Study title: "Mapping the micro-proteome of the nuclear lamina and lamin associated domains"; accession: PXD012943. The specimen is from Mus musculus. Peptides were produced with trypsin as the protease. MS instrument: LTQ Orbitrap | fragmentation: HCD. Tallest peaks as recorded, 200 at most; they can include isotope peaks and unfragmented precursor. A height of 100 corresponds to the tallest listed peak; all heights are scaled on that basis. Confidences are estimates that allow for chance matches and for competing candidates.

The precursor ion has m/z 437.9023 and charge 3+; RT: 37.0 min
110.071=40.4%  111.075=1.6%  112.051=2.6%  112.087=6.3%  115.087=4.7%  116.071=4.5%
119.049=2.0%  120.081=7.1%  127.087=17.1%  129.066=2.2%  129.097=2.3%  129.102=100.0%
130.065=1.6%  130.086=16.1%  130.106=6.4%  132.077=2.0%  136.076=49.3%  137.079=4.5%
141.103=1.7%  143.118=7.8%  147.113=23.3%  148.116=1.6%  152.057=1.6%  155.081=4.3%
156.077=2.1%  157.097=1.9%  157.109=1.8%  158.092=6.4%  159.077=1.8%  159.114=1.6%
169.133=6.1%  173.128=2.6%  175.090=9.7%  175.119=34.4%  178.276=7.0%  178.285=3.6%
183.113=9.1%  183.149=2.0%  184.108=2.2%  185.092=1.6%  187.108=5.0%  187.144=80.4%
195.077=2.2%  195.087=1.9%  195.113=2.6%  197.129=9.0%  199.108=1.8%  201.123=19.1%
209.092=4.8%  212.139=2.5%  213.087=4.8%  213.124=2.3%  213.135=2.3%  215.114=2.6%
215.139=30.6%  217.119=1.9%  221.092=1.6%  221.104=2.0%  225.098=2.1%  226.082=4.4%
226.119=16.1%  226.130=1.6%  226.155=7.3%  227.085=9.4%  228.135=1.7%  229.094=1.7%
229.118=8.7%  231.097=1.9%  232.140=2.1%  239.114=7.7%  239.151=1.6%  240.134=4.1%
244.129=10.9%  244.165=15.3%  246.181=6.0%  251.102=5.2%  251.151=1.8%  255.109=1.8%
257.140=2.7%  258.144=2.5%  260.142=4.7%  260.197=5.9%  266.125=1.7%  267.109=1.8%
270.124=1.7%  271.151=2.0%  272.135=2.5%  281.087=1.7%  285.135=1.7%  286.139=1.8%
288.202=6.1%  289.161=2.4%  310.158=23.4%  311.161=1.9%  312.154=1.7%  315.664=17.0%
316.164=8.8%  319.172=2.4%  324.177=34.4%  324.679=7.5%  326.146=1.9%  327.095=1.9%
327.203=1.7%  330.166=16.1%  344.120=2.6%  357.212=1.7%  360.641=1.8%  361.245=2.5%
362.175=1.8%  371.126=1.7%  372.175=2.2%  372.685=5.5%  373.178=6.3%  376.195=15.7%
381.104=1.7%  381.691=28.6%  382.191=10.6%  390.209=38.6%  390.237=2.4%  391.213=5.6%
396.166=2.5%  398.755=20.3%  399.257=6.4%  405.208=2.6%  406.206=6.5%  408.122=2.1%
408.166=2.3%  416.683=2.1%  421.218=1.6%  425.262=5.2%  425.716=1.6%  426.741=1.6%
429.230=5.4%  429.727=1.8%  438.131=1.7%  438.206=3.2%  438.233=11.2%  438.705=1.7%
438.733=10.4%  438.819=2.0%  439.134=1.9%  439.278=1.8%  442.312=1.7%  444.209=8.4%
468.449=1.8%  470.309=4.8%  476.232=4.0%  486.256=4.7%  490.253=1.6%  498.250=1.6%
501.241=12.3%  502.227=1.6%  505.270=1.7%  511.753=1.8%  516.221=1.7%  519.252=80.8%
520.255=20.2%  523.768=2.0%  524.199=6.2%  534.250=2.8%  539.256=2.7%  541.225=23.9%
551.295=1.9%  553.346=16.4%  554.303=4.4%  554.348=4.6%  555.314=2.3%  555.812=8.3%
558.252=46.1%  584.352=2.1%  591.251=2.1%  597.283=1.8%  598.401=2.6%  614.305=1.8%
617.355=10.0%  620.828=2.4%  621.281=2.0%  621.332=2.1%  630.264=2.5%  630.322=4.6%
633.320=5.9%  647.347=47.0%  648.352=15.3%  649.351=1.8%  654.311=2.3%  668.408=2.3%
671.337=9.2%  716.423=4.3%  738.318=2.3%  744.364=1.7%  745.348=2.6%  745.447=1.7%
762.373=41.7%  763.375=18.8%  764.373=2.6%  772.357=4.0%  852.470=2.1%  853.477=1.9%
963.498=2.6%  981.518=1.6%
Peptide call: AMKEHK[Biotin]TIK
Estimated confidence: 35%
Other contenders: something unlisted [65%]
Neutral mass: 1310.685 Da
Peak annotations:
129.102 y1-18
110.071 immonium H
147.113 y1
130.086 y1-17
175.090 a2
130.106 y1-18 M+1
260.197 y2
476.232 b6(2+)
361.245 y3
620.828 y8(2+)
555.314 y7(2+)
621.332 y8(2+) M+1
852.470 y5
853.477 y5 M+1
597.283 b5
111.075 immonium H M+1
981.518 y6
426.741 y5(2+)
148.116 y1 M+1